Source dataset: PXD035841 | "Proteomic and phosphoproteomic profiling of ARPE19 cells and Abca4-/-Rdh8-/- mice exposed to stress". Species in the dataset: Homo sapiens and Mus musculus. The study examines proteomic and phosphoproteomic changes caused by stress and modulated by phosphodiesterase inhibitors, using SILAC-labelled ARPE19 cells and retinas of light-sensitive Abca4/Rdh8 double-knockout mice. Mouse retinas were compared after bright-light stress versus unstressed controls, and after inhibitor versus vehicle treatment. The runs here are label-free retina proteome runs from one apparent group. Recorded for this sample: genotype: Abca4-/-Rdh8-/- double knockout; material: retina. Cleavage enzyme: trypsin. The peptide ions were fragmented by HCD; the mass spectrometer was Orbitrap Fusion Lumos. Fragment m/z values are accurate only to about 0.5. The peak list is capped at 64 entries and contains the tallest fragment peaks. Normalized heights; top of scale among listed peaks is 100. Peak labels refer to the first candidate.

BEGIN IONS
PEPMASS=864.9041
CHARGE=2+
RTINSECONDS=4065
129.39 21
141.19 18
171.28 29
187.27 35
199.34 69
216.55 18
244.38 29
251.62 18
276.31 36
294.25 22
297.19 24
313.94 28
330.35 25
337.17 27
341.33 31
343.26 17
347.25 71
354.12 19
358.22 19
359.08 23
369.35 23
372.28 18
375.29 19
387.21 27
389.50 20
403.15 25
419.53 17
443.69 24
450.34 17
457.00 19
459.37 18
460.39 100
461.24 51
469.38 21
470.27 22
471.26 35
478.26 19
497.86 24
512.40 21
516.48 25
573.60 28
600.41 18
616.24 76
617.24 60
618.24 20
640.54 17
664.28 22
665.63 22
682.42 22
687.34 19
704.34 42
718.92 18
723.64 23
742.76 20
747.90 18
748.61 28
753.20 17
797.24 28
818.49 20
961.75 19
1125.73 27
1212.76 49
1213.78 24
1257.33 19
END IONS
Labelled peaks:
- 276.31: y(2)
- 347.25: y(3)
- 460.39: y(4)
- 573.60: y(5)
- 704.34: y(6)
- 818.49: y(7)
- 1125.73: y(9)
- 1212.76: y(10)
- 171.28: b(2)
- 387.21: b(4)
- 516.48: b(5)
- 330.35: y(3)-NH3
- 369.35: b(4)-H2O
- 244.38: a(3)
- 1213.78: y(10) M+1
Potential peptides:
1) LGTDESC[Carbamidomethyl]FNMILATR at M+1	0.85
Calculated monoisotopic mass: 1726.8018 Da
Matched intensity: 31%
Bond coverage: 10 of 14
Measured neutral mass: 1727.794 Da (M+1 peak)
Residues whose order the peaks leave open: L1-G2, T3-D4, C7-F8, T14-R15